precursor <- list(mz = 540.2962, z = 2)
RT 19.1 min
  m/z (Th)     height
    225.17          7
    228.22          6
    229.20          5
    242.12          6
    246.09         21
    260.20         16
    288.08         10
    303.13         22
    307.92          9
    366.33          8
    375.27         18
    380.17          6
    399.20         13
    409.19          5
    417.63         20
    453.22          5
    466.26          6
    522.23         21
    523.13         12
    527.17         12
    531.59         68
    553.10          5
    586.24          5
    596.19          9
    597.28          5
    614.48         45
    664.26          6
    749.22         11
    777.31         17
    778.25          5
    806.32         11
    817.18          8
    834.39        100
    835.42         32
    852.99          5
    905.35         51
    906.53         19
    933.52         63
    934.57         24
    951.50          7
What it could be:
1. RIEQSYGVK	99%
Formula: C47H78N14O15; Theoretical neutral mass: 1078.5771 Da; Mass error: +0.7 ppm; Share of listed intensity explained: 62%; Backbone bonds with an ion: 6 of 8; From protein: Uncharacterized protein YcgL (ycgL, P94389); Location: 11-19; Protein's organism: Bacillus subtilis; Precursor neutral mass: 1078.578 Da
Fragment assignments:
246.09  y2
303.13  y3
466.26  y4
399.20  b3
527.17  b4
777.31  b6
834.39  b7
417.63  b7^2+
933.52  b8
228.22  y2-H2O
664.26  y6-NH3
453.22  y8-H2O^2+
596.19  b5-H2O
242.12  a2
586.24  a5
806.32  a7
531.59  precursor-H2O^2+
778.25  b6 iso1
835.42  b7 iso1
934.57  b8 iso1

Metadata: Origin (species): Bacillus subtilis subsp. subtilis NCIB 3610 = ATCC 6051 = DSM 10. Sample details: strain: NCIB 3610; material: pellicle biofilm cells; time: 28 h. The digest was prepared with trypsin. Fragmentation by HCD. Low-resolution MS/MS; allow 0.5 m/z on fragment masses.